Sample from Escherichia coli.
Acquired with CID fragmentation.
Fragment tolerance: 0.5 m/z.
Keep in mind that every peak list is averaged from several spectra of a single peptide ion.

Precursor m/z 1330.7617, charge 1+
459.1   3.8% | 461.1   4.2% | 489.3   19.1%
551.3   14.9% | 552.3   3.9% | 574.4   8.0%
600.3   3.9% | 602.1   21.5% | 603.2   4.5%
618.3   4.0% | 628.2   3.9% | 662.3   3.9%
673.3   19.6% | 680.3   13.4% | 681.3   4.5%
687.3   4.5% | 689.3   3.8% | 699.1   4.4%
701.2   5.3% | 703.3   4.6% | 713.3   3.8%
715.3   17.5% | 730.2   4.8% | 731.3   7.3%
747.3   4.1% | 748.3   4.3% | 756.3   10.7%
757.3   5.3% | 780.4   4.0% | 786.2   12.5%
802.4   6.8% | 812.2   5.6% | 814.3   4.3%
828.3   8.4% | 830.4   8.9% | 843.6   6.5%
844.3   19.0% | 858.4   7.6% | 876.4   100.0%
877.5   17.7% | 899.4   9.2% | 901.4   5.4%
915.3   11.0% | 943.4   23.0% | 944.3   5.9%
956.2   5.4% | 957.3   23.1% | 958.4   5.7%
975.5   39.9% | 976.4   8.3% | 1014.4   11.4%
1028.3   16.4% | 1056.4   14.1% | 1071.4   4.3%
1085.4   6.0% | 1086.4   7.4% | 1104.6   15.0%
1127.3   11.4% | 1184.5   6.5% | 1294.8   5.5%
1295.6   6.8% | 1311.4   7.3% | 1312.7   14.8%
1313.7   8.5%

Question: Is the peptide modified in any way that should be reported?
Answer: No reportable modification.

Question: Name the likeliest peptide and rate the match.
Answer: LIEVPVEYIAGK - 99%

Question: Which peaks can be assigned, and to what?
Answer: y8 at 876.4, y9 at 975.5, b8 at 943.4, y8 M+1 at 877.5, y10 at 1104.6, y5 at 551.3, precursor-H2O at 1312.7, b9 at 1056.4, y6 at 680.3, y9 M+1 at 976.4, b8 M+1 at 944.3, y6 M+1 at 681.3, y5 M+1 at 552.3

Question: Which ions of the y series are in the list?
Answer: y5, y6, y8, y9 and y10.

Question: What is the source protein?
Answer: DNA-directed RNA polymerase subunit beta (rpoB, P0A8V2), residues 284 to 295.